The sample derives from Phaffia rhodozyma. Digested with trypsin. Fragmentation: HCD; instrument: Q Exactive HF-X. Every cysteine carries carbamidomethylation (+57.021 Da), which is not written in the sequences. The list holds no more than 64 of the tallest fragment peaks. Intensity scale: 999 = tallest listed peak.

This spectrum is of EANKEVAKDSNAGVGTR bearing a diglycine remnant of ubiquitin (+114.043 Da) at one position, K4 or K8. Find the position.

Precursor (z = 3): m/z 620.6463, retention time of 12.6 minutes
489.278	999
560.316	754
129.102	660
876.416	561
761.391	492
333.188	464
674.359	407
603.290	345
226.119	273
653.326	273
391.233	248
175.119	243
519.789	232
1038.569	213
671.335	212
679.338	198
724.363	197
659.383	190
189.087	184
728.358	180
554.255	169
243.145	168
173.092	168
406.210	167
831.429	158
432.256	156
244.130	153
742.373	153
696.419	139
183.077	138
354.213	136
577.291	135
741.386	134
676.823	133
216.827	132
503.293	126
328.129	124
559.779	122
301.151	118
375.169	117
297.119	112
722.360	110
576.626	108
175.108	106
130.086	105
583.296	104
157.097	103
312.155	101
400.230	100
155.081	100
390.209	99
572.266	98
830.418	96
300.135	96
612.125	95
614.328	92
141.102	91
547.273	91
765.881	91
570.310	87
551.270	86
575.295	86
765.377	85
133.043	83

On the basis of y10 2+ at 559.779, b6 at 671.335 and b7 at 742.373, the site that fits is K8, not K4. The peptide is EANKEVAK[+114.0429]DSNAGVGTR; the site is K8.

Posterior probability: 0.99
What each peak is:
129.102: int GV-CO
157.097: int GV
173.092: a2
175.119: y1
183.077: b2-H2O
243.145: int NK
297.119: b3-H2O
333.188: y3
432.256: y4
489.278: y5
551.270: y10-NH3 2+
554.255: b5-H2O
559.779: y10 2+
560.316: y6
572.266: b5
653.326: b6-H2O
671.335: b6
674.359: y7
724.363: b7-H2O
742.373: b7
761.391: y8
830.418: y15 2+
876.416: y9